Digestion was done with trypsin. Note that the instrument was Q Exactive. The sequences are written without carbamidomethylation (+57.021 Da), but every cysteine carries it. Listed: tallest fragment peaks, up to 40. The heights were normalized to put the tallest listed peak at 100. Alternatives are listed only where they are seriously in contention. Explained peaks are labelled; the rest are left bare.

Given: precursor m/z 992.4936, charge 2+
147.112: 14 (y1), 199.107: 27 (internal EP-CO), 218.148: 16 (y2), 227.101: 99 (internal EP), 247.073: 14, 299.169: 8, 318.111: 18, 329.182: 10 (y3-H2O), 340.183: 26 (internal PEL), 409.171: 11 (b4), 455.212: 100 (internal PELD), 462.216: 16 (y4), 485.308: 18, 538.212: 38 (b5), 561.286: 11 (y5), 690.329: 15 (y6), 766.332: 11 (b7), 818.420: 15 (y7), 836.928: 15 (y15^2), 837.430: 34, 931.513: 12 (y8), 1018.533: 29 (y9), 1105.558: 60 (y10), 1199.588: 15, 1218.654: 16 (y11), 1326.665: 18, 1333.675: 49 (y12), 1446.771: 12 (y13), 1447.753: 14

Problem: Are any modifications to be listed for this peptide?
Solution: Yes, modified as follows: cyclisation to pyroglutamate on the N-terminus.

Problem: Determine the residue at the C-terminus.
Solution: Lysine, K.

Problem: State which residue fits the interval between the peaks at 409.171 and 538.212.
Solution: The step is 129.041; glutamate (E) has residue mass 129.043 and matches it.

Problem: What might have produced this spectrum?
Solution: [-17.0265]-QAEPELDLSSIKEVDEAK
Assignment confidence: 0.99